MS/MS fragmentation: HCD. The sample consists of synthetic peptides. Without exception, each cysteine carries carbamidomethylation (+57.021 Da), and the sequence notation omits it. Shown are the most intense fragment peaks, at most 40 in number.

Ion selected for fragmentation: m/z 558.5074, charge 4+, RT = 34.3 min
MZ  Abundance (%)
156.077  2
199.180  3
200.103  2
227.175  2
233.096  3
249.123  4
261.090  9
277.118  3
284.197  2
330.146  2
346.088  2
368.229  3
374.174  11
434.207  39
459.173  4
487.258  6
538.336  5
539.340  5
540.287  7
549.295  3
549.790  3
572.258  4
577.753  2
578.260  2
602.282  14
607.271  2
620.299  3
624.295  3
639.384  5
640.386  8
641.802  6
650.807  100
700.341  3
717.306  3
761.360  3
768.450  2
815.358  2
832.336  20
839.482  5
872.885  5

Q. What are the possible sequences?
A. {"MEIIDDDVPSFHAHGYQEK": "99%"}

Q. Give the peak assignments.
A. 650.81 y11^2+, 434.21 y11^3+, 832.34 b7, 602.28 b5, 374.17 b3, 261.09 b2, 641.80 y11-18^2+, 487.26 b4, 872.89 y15^2+, 459.17 int IDDD, 624.30 y5, 199.18 int II-28, 717.31 b6, 700.34 y12^2+, 233.10 a2, 761.36 y6, 346.09 int DDD, 227.18 int II, 815.36 y14^2+, 607.27 y5-17